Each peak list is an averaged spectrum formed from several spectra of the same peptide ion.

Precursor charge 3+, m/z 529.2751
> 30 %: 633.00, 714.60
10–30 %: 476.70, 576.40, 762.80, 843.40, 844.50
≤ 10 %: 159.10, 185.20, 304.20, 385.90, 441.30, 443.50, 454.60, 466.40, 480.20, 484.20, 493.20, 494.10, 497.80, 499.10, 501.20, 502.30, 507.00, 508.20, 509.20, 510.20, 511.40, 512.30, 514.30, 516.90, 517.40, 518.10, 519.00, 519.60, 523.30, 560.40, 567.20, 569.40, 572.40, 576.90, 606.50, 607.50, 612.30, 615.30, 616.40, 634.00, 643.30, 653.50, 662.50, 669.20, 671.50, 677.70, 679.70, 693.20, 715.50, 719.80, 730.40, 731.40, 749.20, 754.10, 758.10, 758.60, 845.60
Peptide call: ASYIEDTISFSKPK, probability 99%
PTMs: none | Elemental formula: C72H112N16O24 | Monoisotopic mass: 1584.8035 Da | Explained intensity: 42% | Bonds covered: 4 of 13 | Protein: Protein cms1 (cms1, O94465) | Location: 115-128 | Organism: Schizosaccharomyces pombe
Peak identities:
- y(10)++, 576.40
- y(11)++, 633.00
- y(12)++, 714.60
- y(12)+++, 476.70
- y(13)++, 758.10
- y(4)-H2O, 441.30

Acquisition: This one is from Schizosaccharomyces pombe. Acquired with CID fragmentation. MS2 resolution: low (0.5 m/z tolerance).